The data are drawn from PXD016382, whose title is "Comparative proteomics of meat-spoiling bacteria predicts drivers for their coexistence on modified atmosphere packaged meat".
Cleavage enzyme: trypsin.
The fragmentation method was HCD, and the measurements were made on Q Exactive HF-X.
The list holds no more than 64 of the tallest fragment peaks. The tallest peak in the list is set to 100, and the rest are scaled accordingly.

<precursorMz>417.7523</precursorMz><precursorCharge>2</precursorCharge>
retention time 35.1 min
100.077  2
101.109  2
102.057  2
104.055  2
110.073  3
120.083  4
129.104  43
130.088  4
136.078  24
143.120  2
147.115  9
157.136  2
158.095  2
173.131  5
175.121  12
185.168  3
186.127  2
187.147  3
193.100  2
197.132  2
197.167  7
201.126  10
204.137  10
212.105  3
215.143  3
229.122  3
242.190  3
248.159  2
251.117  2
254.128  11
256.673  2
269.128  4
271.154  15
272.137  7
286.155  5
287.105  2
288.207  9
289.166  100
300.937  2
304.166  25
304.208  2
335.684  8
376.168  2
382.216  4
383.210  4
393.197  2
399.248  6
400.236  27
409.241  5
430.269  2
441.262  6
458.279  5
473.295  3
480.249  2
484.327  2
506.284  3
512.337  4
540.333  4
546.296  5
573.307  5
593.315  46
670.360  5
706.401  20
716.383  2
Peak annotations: 175.121 y1 +R, 393.197 y3 +SM, 506.284 y4 +L, 593.315 y5 +S, 706.401 y6 +I, 242.190 b2 +KI, 158.095 y1-NH3, 376.168 y3-NH3, 101.109 a1, 409.241 precursor-NH3++, 104.055 immonium M
Leading candidate: KISLSMR, 99%
Matched intensity: 19% | Bonds covered: 5 of 6 | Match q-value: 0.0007 | Order not shown by the fragments: S5-M6